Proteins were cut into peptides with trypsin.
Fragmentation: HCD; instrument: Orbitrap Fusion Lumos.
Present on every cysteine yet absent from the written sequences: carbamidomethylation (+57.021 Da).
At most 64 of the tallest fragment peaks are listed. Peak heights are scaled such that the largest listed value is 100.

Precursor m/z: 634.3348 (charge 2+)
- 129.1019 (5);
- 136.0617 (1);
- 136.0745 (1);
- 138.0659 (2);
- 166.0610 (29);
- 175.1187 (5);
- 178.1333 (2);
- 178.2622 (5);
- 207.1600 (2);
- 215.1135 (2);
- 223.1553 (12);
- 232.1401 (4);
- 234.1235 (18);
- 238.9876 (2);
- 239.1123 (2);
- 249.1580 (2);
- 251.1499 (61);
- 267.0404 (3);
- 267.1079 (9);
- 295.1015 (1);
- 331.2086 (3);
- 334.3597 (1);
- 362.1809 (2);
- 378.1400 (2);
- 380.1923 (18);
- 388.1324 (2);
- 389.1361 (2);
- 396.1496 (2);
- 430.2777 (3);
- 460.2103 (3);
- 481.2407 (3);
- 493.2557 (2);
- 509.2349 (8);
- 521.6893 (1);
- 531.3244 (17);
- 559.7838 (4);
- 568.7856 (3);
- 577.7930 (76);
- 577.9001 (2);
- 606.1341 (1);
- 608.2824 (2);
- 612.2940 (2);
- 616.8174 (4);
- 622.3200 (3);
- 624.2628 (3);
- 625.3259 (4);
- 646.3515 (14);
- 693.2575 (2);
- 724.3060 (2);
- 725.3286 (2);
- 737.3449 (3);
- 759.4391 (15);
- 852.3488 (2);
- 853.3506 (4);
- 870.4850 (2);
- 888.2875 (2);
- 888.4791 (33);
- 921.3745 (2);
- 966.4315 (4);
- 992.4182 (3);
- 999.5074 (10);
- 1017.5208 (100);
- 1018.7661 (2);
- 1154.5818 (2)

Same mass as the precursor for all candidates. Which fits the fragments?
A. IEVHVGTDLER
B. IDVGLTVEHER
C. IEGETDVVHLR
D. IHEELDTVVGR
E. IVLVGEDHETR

Answer: D, IHEELDTVVGR. Matched b and y ions per candidate: 3 for A, 3 for B, 3 for C, 16 for D and 3 for E.

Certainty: firm, 99%
Annotated peaks: 175.12 -> y1, 215.11 -> y2-17, 223.16 -> a2, 232.14 -> y2, 239.11 -> internal HE-28, 251.15 -> b2, 267.11 -> internal HE, 331.21 -> y3, 362.18 -> b3-18, 378.14 -> internal HEE-18, 380.19 -> b3, 396.15 -> internal HEE, 430.28 -> y4, 481.24 -> a4, 509.23 -> b4, 531.32 -> y5, 568.79 -> y10-18^2, 577.79 -> y10^2, 622.32 -> b5, 625.33 -> prec-18^2, 646.35 -> y6, 737.34 -> b6, 759.44 -> y7, 888.48 -> y8, 999.51 -> y9-18, 1017.52 -> y9, 1154.58 -> y10